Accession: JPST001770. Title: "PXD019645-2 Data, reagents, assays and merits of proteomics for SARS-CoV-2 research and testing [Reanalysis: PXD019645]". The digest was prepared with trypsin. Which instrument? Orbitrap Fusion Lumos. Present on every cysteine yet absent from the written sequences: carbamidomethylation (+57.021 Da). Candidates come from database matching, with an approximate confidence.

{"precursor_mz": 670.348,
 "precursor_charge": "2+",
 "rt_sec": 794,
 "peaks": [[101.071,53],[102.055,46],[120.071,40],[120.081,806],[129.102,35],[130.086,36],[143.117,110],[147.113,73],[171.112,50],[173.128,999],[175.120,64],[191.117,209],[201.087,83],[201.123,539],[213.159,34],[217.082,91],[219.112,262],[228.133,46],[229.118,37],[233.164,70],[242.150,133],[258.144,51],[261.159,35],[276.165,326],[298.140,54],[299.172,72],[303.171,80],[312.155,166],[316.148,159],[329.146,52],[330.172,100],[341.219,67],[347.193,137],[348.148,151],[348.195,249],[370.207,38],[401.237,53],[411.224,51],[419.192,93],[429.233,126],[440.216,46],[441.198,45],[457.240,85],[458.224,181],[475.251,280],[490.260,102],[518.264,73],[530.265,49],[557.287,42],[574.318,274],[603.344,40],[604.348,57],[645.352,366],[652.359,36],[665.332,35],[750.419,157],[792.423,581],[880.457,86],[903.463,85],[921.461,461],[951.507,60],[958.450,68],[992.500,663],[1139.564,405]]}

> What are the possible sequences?
SLFAEFAVQAEK
Confidence: 0.99

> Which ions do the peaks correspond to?
  101.071 imm. Q
  102.055 imm. E
  120.081 imm. F
  129.102 y1-H2O
  130.086 y1-NH3
  143.117 AV-CO internal
  147.113 y1
  171.112 AV internal
  173.128 a2
  191.117 FA-CO internal
  201.087 AE internal
  201.123 b2
  219.112 FA internal
  228.133 VQ internal
  233.164 LF-CO internal
  258.144 y2-H2O
  261.159 LF internal
  299.172 AVQ internal
  329.146 QAE internal
  330.172 y3-NH3
  347.193 y3
  348.195 b3
  370.207 AVQA internal
  419.192 AEFA internal
  457.240 y4-H2O
  458.224 y4-NH3
  475.251 y4
  530.265 b5-H2O
  557.287 y5-NH3
  574.318 y5
  645.352 y6
  792.423 y7
  903.463 y8-H2O
  921.461 y8
  992.500 y9
  1139.564 y10